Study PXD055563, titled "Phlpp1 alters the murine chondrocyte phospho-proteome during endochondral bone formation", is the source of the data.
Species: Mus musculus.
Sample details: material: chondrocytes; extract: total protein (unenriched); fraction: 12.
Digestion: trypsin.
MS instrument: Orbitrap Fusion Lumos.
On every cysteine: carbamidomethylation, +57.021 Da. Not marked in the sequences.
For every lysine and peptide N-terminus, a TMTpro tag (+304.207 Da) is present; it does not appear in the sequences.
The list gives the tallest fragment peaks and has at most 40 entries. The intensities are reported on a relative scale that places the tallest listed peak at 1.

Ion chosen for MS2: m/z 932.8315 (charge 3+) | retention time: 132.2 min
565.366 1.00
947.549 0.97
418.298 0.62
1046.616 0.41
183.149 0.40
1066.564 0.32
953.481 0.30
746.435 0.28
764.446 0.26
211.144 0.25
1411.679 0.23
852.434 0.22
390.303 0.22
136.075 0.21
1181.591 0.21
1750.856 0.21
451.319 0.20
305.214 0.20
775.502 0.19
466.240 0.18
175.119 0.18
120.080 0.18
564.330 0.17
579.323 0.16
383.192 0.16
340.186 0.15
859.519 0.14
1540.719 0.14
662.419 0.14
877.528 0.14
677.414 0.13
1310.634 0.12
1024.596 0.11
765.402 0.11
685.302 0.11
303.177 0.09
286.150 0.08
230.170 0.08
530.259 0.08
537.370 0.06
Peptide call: IFPIGDVPLETEDLTSWLYQR
How sure: high
PTMs: only the fixed ones; Intensity explained: 83%; Bond coverage: 18 of 20; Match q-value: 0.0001; Source protein: Acyl-CoA:lysophosphatidylglycerol acyltransferase 1 (Lpgat1, Q91YX5); Observed mass: 2795.473 Da
Interpreted peaks: 175.119 y1; 303.177 y2; 466.240 y3; 579.323 y4; 765.402 y5; 852.434 y6; 953.481 y7; 1066.564 y8; 1181.591 y9; 1310.634 y10; 1411.679 y11; 1540.719 y12; 1750.856 y14; 418.298 b1; 565.366 b2; 662.419 b3; 775.502 b4; 947.549 b6; 1046.616 b7; 286.150 y2-NH3; 390.303 a1; 537.370 a2; 183.149 int(PI-CO); 211.144 int(PI); 340.186 int(PLE); 383.192 int(PIGD); 685.302 int(PLETED); 120.080 imm. F; 136.075 imm. Y; 305.214 intact tag